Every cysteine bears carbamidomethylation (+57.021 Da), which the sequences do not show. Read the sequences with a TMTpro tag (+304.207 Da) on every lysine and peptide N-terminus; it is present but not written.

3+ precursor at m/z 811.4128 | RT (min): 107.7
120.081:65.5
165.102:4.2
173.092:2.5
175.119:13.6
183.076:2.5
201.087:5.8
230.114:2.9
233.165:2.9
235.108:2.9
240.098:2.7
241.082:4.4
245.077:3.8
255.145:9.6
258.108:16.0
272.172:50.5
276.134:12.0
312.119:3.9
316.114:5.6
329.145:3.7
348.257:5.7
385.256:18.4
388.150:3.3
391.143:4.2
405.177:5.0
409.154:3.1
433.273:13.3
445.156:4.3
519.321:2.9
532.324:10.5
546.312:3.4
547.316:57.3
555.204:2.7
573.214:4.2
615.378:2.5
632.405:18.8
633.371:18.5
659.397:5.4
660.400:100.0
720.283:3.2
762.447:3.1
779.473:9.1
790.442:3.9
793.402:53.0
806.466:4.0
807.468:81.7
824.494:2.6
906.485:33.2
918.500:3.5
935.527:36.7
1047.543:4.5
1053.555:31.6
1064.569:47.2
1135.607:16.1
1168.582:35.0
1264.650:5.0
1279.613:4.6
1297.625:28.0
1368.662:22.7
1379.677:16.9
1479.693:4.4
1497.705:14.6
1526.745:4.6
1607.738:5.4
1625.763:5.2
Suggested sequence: QNLFQEAEDFLCTFLPR (confident, 99%)
Modifications: only the fixed ones
Chemical formula: C104[13C]7H167N25[15N]2O32S
Monoisotopic mass: 2431.2167 Da
Explained intensity: 94%
Backbone bonds with an ion: 16 of 16
Order taken from the database: none
Identified fragments:
- imm F, 120.081
- EA-CO internal, 173.092
- y1, 175.119
- EA-H2O internal, 183.076
- EA internal, 201.087
- QE-CO internal, 230.114
- QE-H2O internal, 240.098
- ED internal, 245.077
- y2-NH3, 255.145
- QE internal, 258.108
- y2, 272.172
- FQ internal, 276.134
- AED internal, 316.114
- QEA internal, 329.145
- y3, 385.256
- CTF-H2O internal, 391.143
- FQE internal, 405.177
- CTF internal, 409.154
- b1, 433.273
- EAED internal, 445.156
- a2, 519.321
- y4, 532.324
- b2, 547.316
- a3, 632.405
- y5, 633.371
- b3, 660.400
- a4, 779.473
- b4-NH3, 790.442
- y6, 793.402
- b4, 807.468
- y7, 906.485
- b5-NH3, 918.500
- b5, 935.527
- b6-NH3, 1047.543
- y8, 1053.555
- b6, 1064.569
- b7, 1135.607
- y9, 1168.582
- b8, 1264.650
- y10-H2O, 1279.613
- y10, 1297.625
- y11, 1368.662
- b9, 1379.677
- y12-H2O, 1479.693
- y12, 1497.705
- b10, 1526.745
- y13-H2O, 1607.738
- y13, 1625.763

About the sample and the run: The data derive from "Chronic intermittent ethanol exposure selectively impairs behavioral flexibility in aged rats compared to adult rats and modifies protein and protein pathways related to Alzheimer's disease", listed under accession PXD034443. The sample was prepared from Rattus norvegicus. Protease: trypsin. The experiment used Q Exactive HF as its mass spectrometer.